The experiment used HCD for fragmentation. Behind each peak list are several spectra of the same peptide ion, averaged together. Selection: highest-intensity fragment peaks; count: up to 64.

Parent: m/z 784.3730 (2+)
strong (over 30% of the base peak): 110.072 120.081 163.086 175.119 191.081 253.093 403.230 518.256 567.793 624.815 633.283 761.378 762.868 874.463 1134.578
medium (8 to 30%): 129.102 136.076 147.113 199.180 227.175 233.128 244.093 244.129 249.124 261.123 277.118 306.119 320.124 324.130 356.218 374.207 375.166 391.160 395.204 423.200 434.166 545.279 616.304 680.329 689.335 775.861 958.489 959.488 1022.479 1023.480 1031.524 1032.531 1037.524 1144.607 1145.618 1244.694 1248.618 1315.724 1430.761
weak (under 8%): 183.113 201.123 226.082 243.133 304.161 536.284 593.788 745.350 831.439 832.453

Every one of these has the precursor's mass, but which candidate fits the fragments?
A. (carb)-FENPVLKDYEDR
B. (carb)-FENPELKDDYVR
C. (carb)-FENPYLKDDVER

C, namely (carb)-FENPYLKDDVER.

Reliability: near certain
Annotation: 175.119 y1; 304.161 y2; 403.230 y3; 518.256 y4; 633.283 y5; 761.378 y6; 874.463 y7; 1037.524 y8; 1134.578 y9; 567.793 y9^2; 1248.618 y10; 624.815 y10^2; 689.335 y11^2; 191.081 b1; 320.124 b2; 434.166 b3; 616.304 y10-NH3^2; 680.329 y11-H2O^2; 163.086 a1; 775.861 prec-NH3^2; 226.082 internal EN-H2O; 233.128 internal PY-CO; 244.093 internal EN; 244.129 internal KD; 261.123 internal PY; 374.207 internal PYL; 375.166 internal NPY; 120.081 imm(F); 136.076 imm(Y)